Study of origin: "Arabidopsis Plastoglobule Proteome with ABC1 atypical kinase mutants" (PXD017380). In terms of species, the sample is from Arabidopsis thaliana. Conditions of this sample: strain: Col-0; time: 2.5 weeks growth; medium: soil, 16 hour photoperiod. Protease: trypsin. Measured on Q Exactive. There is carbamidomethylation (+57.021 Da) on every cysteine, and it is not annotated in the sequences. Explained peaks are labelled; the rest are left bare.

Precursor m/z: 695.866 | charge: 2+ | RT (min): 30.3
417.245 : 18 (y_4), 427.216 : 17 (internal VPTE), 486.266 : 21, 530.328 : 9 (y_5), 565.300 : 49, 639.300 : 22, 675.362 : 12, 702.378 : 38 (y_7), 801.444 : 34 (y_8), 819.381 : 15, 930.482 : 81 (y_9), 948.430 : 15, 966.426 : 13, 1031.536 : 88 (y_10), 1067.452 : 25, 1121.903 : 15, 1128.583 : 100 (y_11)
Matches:
1. YVPTEVGDINGVK 99%
Modified residues: none | Calculated mass: 1389.7140 Da | Intensity explained: 67% | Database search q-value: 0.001 | Termini: one end was not made by the enzyme | Order not shown by the fragments: Y1-V2, G7-D8, N10-K13